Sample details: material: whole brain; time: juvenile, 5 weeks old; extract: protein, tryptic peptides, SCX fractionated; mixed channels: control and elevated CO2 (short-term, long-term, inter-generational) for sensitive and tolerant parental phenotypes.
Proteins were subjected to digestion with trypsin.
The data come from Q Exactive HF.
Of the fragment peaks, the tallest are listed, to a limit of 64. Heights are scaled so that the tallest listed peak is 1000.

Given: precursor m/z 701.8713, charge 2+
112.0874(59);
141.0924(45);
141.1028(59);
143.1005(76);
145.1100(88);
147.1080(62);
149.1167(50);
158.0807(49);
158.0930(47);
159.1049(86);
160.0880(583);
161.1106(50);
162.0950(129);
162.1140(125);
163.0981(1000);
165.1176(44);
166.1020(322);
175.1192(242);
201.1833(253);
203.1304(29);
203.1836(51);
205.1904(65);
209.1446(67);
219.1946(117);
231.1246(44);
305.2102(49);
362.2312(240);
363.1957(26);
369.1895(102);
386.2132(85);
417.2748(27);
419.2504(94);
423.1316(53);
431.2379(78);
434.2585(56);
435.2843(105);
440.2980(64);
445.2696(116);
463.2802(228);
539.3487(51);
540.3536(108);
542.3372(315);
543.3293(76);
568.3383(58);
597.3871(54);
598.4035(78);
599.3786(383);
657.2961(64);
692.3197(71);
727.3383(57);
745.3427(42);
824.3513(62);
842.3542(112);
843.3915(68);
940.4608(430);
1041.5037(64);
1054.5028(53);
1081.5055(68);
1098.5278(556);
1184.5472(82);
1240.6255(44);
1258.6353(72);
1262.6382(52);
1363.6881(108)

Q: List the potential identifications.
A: [iTRAQ8plex]-GTPGGQNTPNR [99%]

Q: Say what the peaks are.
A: 940.46 -> y9; 175.12 -> y1; 362.23 -> b1; 463.28 -> b2; 445.27 -> b2-H2O; 435.28 -> a2; 369.19 -> y3-NH3; 386.21 -> y3; 843.39 -> y8; 1041.50 -> y10; 112.09 -> immonium R-NH3; 305.21 -> tag ion; 158.09 -> y1-NH3

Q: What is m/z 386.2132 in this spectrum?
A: m/z: 386.2132 | Ion: y3 | Description: the last 3 residues (PNR), charge 1+

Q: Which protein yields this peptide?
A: TP53-binding protein 1 (A0A3Q1ERQ5), residues 1389 to 1399; the same sequence is also encoded elsewhere (other genes: 3).

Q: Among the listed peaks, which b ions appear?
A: b1 and b2.

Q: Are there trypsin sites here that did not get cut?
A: Count: 0.